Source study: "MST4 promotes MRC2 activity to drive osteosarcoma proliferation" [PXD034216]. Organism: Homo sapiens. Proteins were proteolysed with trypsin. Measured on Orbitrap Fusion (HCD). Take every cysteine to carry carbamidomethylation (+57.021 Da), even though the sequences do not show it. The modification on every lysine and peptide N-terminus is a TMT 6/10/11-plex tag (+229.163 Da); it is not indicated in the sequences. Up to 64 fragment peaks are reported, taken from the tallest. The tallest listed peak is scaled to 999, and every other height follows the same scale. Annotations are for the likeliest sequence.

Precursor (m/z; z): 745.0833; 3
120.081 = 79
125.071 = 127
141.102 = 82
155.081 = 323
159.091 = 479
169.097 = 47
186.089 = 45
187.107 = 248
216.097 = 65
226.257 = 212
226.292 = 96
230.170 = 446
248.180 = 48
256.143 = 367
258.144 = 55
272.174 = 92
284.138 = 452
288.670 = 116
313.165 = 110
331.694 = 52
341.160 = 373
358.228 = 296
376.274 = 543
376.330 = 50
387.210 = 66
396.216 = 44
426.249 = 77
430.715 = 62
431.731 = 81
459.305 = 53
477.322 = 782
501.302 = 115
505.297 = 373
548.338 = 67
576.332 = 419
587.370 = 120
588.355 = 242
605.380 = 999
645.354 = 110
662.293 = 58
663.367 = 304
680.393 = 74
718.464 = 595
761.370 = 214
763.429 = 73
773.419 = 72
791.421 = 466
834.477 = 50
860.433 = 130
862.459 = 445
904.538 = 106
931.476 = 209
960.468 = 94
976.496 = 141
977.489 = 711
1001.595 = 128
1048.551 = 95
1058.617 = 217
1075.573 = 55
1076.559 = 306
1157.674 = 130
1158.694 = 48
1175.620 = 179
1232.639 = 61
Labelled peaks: 120.081 -> imm F, 155.081 -> int. GP, 159.091 -> imm W, 216.097 -> int. SQ, 230.170 -> cleaved tag, 256.143 -> int. PW-CO, 284.138 -> int. PW, 341.160 -> int. GPW, 358.228 -> b1, 376.274 -> y1, 477.322 -> y2, 501.302 -> y6++, 505.297 -> b2, 548.338 -> a3, 576.332 -> b3, 587.370 -> y3-H2O, 588.355 -> y3-NH3, 605.380 -> y3, 645.354 -> b4-H2O, 663.367 -> b4, 718.464 -> y4, 763.429 -> a5, 773.419 -> b5-H2O, 791.421 -> b5, 862.459 -> b6, 904.538 -> y5, 960.468 -> b7-NH3, 977.489 -> b7, 1001.595 -> y6, 1058.617 -> y7, 1076.559 -> b8, 1157.674 -> y8, 1175.620 -> b9, 1232.639 -> b10
Top hit: QFASQAN(+0.98)VVGPWIQTK (0.98)
PTMs: deamidation on N7
Chemical formula: C97[13C]8H163N23[15N]2O28
Calculated mass: 2232.2308 Da
Mass error: -1.2 ppm
Bonds covered: 15 of 15
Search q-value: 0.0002
Source protein: Alpha-actinin-4 (ACTN4, O43707)
Residues: 653-668
Order not shown by the fragments: none